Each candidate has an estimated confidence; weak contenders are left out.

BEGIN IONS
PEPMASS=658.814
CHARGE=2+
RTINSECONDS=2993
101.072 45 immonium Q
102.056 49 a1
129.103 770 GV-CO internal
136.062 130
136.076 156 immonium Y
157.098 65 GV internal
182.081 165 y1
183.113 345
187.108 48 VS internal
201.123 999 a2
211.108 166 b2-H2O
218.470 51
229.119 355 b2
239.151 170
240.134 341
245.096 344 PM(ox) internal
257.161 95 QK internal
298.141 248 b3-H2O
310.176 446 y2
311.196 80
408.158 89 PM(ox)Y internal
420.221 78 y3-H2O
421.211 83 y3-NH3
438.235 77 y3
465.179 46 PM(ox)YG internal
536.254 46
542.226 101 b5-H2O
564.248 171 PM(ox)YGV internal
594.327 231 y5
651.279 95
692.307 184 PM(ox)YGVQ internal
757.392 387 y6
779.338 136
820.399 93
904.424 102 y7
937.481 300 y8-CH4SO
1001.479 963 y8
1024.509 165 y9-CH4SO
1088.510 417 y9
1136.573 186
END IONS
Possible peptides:
#1 EVSPM(ox)YGVQKY (0.99)
Modified residues: oxidation on M5 | Calculated mass: 1315.6118 Da | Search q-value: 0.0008 | From protein: Growth hormone-inducible transmembrane protein (GHITM, Q9H3K2) | Location: 303-313 | Taxon: Homo sapiens

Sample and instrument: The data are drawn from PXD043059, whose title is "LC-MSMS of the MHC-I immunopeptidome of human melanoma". Sample from Homo sapiens. The sample: extract: MHC class I immunoprecipitated peptides. The peptides under study were measured in the absence of a protease digestion step. For these measurements the instrument was orbitrap.